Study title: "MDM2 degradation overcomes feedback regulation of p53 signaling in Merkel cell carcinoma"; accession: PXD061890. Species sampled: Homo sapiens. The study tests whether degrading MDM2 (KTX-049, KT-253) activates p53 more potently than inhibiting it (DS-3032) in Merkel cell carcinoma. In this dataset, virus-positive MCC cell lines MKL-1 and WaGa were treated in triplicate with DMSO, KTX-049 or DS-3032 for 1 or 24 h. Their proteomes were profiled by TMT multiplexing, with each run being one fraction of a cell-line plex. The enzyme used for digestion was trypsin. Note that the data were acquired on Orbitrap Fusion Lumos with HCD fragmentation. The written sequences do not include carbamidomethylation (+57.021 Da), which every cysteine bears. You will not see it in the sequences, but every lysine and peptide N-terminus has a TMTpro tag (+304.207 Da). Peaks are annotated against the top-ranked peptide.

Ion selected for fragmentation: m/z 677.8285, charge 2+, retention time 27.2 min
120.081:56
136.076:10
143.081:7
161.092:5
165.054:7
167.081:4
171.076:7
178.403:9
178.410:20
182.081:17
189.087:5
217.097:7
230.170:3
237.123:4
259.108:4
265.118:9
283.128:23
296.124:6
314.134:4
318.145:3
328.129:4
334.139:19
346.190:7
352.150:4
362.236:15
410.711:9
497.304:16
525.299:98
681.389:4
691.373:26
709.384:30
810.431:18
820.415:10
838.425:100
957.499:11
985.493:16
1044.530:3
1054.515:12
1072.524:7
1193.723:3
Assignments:
m/z 182.081: y1 +Y
m/z 283.128: y2 +T
m/z 362.236: b1 +G
m/z 525.299: b2 +Y
m/z 709.384: b4 +PS
m/z 838.425: b5 +E
m/z 985.493: b6 +F
m/z 1072.524: b7 +S
m/z 265.118: y2-H2O
m/z 352.150: y3-H2O
m/z 691.373: b4-H2O
m/z 820.415: b5-H2O
m/z 1054.515: b7-H2O
m/z 497.304: a2
m/z 681.389: a4
m/z 810.431: a5
m/z 957.499: a6
m/z 1044.530: a7
m/z 161.092: ST-CO internal
m/z 171.076: ST-H2O internal
m/z 189.087: ST internal
m/z 296.124: PSE-H2O internal
m/z 314.134: PSE internal
m/z 120.081: immonium F
m/z 136.076: immonium Y
Candidate: GYPSEFSTY
Confidence in the match: 0.99
Mods: only the fixed ones | Formula: C57[13C]7H88N10[15N]2O20 | Monoisotopic mass: 1353.6413 Da | Error: +0.8 ppm | Cleavages seen: 7 of 8 | Organism: Homo sapiens | Order not shown by the fragments: P3-S4